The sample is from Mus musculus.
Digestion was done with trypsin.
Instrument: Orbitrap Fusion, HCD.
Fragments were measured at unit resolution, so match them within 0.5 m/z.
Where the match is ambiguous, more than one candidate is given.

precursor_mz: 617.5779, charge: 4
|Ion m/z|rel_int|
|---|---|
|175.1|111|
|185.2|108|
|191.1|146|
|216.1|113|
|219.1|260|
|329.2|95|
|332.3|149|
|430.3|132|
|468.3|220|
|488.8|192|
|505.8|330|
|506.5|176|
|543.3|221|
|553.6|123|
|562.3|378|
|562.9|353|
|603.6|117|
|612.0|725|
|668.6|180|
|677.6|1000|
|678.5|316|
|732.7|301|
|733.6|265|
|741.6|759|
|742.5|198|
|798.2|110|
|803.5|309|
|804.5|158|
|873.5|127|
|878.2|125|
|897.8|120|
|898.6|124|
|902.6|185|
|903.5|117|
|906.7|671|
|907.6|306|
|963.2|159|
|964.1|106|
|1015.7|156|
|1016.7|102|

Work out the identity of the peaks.
175.1 y1 | 430.3 b4 | 468.3 y3 | 505.8 y8++ | 543.3 b5 | 562.3 y9++ | 612.0 y10++ | 668.6 y11-H2O++ | 677.6 y11++ | 741.6 y12++ | 798.2 y13++ | 873.5 b9 | 878.2 y15++ | 906.7 y16++ | 963.2 y17++

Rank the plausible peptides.
1) LTTNILGGCIQMVLGQIEDHRR - confident, 99%